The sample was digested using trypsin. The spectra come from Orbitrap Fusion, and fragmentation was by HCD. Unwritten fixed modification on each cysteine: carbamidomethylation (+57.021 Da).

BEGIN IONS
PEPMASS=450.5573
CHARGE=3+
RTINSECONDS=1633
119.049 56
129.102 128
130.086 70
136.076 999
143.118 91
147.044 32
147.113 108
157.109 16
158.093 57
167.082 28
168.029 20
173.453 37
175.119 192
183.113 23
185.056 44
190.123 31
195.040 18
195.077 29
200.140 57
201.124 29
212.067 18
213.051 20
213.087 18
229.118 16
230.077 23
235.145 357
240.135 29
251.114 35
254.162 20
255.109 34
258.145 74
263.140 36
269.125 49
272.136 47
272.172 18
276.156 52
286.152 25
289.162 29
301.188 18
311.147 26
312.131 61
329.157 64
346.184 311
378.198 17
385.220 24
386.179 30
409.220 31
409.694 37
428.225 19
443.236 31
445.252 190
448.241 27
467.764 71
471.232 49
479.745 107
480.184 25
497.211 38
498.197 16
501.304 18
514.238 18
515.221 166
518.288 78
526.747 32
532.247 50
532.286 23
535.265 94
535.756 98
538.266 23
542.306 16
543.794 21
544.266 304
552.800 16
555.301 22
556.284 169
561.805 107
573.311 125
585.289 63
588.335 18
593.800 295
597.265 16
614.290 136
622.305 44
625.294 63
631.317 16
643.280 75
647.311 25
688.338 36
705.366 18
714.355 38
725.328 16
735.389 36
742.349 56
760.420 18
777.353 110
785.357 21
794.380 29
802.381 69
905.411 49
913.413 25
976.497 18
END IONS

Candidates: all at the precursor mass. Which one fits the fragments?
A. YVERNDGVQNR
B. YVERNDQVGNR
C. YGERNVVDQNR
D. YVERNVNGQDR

Candidate B: YVERNDQVGNR.

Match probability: 99%
Interpreted peaks: y1+ = 175.119, y2+ = 289.162, y3+ = 346.184, y4+ = 445.252, y5+ = 573.311, y6+ = 688.338, y7+ = 802.381, y8++ = 479.745, y9++ = 544.266, y10++ = 593.800, b2+ = 263.140, b6+ = 777.353, b7+ = 905.411, y1-H2O+ = 157.109, y1-NH3+ = 158.093, y2-NH3+ = 272.136, y3-NH3+ = 329.157, y4-NH3+ = 428.225, y5-NH3+ = 556.284, y7-NH3+ = 785.357, y8-NH3++ = 471.232, y9-H2O++ = 535.265, y9-NH3++ = 535.756, y10-NH3++ = 585.289, a2+ = 235.145, int(VE-CO) = 201.124, int(VE) = 229.118, int(ND) = 230.077, int(ER) = 286.152, int(VER) = 385.220, int(RND) = 386.179, int(RNDQ) = 514.238, int(ERND) = 515.221, imm. Y = 136.076